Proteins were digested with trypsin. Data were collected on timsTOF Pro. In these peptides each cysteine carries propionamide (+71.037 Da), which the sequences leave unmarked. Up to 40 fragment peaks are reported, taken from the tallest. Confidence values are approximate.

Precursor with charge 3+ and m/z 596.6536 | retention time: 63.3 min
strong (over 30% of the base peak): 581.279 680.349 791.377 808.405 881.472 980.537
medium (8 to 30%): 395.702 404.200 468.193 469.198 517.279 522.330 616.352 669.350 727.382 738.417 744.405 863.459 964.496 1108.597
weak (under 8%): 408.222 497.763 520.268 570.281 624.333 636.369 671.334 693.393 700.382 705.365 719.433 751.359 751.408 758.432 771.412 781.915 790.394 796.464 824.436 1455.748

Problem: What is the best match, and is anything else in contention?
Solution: IPTPLNTSGVQVICM[Oxidation]K
Match probability: 98%

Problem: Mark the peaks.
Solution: 468.193 = y3, 517.279 = y4-CH4SO, 522.330 = b5, 581.279 = y4, 616.352 = y5-CH4SO, 624.333 = PTPLNT internal, 636.369 = b6, 680.349 = y5, 744.405 = y6-CH4SO, 791.377 = y6-NH3, 808.405 = y6, 863.459 = b9-H2O, 881.472 = b9, 964.496 = y8, 980.537 = b10, 1108.597 = b11

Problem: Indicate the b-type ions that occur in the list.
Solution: b5, b6, b9, b10 and b11.

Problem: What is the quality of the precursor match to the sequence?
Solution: The error is +3.8 ppm, given a calculated m/z of 596.6513.

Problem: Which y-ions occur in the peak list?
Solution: y3, y4, y5, y6 and y8.